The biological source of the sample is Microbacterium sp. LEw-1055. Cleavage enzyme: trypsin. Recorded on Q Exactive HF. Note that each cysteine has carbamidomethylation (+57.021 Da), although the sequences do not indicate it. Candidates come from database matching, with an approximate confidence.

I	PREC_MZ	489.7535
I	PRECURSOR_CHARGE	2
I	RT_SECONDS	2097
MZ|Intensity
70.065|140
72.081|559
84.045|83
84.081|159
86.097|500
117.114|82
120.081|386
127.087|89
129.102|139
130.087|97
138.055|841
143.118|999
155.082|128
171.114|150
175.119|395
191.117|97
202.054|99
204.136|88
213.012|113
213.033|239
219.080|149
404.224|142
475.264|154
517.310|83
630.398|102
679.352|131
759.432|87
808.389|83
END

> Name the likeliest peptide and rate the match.
1. AVEGFAGTAR | very high

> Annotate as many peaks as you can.
72.081 imm(V), 84.045 imm(E-H2O), 120.081 imm(F), 143.118 a2+, 171.114 b2+, 175.119 y1+, 404.224 y4+, 475.264 y5+, 679.352 y7+, 808.389 y8+

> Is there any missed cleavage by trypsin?
Zero missed sites.